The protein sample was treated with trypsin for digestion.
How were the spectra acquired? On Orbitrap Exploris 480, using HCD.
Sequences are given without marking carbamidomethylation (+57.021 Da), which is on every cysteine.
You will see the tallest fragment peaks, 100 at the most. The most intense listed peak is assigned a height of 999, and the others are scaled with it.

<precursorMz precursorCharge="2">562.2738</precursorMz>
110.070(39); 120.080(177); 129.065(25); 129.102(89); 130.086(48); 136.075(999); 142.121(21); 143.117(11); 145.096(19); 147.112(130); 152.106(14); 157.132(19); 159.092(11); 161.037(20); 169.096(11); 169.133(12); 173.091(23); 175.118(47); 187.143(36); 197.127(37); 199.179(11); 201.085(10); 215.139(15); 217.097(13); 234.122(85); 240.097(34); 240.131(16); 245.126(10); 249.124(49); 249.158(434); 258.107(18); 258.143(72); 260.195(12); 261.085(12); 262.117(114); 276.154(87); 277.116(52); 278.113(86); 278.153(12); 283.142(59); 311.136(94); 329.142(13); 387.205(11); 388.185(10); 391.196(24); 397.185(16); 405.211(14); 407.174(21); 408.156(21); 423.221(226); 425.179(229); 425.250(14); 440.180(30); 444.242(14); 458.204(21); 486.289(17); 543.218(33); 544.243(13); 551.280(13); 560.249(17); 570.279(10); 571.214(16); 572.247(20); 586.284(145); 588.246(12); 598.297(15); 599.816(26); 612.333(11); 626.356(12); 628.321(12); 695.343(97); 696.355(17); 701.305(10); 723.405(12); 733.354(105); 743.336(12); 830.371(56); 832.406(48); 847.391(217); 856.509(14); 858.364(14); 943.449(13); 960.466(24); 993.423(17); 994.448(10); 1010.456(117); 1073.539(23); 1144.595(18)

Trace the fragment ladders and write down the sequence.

Neutral mass 1122.533 Da (precursor m/z 562.2738, 2+).

y ions read from the C-terminal end; the starting point is water plus a proton (19.018):
y1 147.112: +128.094 = K
y2 276.154: +129.042 = E
y3 423.221: +147.067 = F
y4 586.284: +163.063 = Y
y5 733.354: +147.070 = F
y6 847.391: +114.037 = N
y7 1010.456: +163.065 = Y
The gap from the last y ion to the whole peptide (MH+) is 113.08, which corresponds to L/I

The matching sequence is LYNFYFEK, which has a calculated mass of 1122.539 Da. The masses do not tell L from I, so that choice is not read from the ladders.

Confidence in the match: firm
Assigned peaks: y1 at 147.112, y2 at 276.154, y3 at 423.221, y4 at 586.284, y5 at 733.354, y6 at 847.391, y7 at 1010.456, b3 at 391.196, y1-H2O at 129.102, y1-NH3 at 130.086, y2-H2O at 258.143, y3-H2O at 405.211, y7-NH3 at 993.423, a2 at 249.158, internal NF-CO at 234.122, internal FE-CO at 249.124, internal NF at 262.117, internal FE at 277.116, internal YN at 278.113, internal FY-CO at 283.142, internal FY at 311.136, internal YNF at 425.179, internal YFE at 440.180, internal FYF at 458.204, internal NFYF at 572.247, internal YNFY at 588.246, immonium F at 120.080, immonium Y at 136.075
Likely also present: LTAEQALQHPFFER/3 at m/z 562.96, with y1 at 175.118, b2 at 215.139, y4 at 598.297, y5 at 695.343, y6 at 832.406, y7 at 960.466